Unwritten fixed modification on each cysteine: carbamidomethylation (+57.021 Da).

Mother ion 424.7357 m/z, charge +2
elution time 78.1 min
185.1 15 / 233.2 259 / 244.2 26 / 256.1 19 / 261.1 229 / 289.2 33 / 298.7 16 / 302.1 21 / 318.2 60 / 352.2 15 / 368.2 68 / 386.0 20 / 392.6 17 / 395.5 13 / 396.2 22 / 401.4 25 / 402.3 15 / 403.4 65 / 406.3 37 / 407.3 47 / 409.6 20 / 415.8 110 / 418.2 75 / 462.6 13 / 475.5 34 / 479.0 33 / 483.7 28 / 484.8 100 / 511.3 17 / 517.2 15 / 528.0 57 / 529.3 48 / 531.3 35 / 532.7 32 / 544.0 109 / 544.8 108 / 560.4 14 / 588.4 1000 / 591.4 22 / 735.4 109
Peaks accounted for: y2 +NR 289.2, y3 +E 418.2, y4 +L 531.3, y5 +G 588.4, y6 +F 735.4, y6 2+ 368.2, b2 +IF 261.1, b3 +G 318.2, b5 +LE 560.4, b2-NH3 244.2, a2 233.2, a4 403.4, precursor-H2O 2+ 415.8
Ranked matches: {"IFGLENR": "95%"}
Monoisotopic mass: 847.4552 Da
Share of listed intensity explained: 69%
Order taken from the database: N6-R7

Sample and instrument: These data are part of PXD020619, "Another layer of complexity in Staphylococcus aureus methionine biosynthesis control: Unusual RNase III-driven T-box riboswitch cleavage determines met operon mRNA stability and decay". Sample species: Staphylococcus aureus subsp. aureus str. Newman. Enzyme: trypsin. Dissociation method: CID. Low-resolution MS/MS; allow 0.5 m/z on fragment masses.